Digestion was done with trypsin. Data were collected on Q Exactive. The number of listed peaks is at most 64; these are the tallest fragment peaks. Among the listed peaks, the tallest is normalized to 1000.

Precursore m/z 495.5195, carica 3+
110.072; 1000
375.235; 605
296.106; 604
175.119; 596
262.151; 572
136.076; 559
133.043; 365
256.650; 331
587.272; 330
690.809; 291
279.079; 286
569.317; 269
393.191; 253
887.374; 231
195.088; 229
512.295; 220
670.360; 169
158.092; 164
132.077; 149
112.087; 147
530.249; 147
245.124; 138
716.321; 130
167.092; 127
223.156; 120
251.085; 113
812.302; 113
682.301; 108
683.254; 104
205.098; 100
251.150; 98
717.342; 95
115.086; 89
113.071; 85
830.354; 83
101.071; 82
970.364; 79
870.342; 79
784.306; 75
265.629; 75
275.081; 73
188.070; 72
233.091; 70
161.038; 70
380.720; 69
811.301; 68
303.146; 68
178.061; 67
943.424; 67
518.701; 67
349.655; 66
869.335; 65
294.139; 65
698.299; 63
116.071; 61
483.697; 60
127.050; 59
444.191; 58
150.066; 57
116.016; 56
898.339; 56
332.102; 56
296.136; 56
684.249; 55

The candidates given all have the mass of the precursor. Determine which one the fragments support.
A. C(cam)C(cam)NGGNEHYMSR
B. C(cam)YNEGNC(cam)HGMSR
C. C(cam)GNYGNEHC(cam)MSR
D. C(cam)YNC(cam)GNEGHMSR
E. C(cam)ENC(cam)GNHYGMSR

C(cam)YNC(cam)GNEGHMSR, listed as D. In terms of matched b and y ions, the counts are 3 for A, 5 for B, 4 for C, 11 for D and 3 for E.

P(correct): 99%
Fragment assignments: 175.119 (y1); 262.151 (y2); 393.191 (y3); 530.249 (y4); 265.629 (y4 2+); 587.272 (y5); 294.139 (y5 2+); 716.321 (y6); 830.354 (y7); 887.374 (y8); 444.191 (y8 2+); 158.092 (y1-NH3); 245.124 (y2-NH3); 698.299 (y6-H2O); 349.655 (y6-H2O 2+); 133.043 (a1); 296.106 (a2); 167.092 (internal-GH-CO); 195.088 (internal-GH); 275.081 (internal-NC(cam)); 332.102 (internal-NC(cam)G); 110.072 (imm(H)); 112.087 (imm(R-NH3)); 136.076 (imm(Y))